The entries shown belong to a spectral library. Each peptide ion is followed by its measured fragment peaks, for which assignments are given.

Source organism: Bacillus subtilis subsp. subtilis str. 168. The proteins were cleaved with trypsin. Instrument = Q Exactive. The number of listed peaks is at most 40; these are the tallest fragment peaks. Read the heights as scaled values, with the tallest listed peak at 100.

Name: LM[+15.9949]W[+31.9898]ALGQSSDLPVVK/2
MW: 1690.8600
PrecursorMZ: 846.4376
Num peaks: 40
101.072 11 Imm-Q
110.072 10
120.081 77
129.102 27 y1-H2O
130.087 13 y1-NH3
136.076 13
147.113 35 y1
157.098 14
169.134 30
175.119 11
180.102 84
185.165 9
192.070 26
197.129 41 b2-CH4SO
200.140 18
201.124 10
224.041 10
228.135 32
244.101 13
246.182 32 y2
261.127 46 b2
268.166 11
296.197 15 PVV internal
331.235 14
366.113 15 M[+15.9949]W[+31.9898] internal
437.149 17 M[+15.9949]W[+31.9898]A internal
442.303 100 y4
479.198 51 b3
522.237 11 a4
527.358 34
550.235 50 b4
555.386 28 y5
614.387 25
731.353 17
844.486 21 y8
913.534 25
1014.575 24
1029.562 95 y10
1142.641 50 y11
1414.735 10 y13-NH3
Confidence: 90%